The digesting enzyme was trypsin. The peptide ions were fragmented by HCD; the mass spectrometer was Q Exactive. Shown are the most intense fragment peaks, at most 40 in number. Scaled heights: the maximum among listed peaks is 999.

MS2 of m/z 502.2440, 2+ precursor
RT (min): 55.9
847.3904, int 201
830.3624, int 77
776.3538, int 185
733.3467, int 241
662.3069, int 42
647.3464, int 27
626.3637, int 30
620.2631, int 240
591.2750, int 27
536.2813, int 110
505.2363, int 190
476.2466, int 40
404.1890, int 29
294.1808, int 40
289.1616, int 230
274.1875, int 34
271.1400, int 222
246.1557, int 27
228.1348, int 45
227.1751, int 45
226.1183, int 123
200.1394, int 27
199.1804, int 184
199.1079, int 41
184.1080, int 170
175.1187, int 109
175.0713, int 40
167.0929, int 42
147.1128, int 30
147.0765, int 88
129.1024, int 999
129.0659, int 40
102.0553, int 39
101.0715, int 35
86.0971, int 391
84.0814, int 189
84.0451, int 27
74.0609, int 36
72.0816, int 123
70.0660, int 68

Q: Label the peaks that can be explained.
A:
175.1187,y1
289.1616,y2
404.1890,y3
505.2363,y4
620.2631,y5
733.3467,y6
847.3904,y7
271.1400,b2
830.3624,y7-NH3
129.1024,a1
200.1394,internal-NI-CO
228.1348,internal-NI
72.0816,immonium V
74.0609,immonium T
86.0971,immonium L/I

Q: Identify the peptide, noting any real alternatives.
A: (+57.02)-VNIDTDNR
Assignment confidence: 0.85
Other possibilities: other (0.15)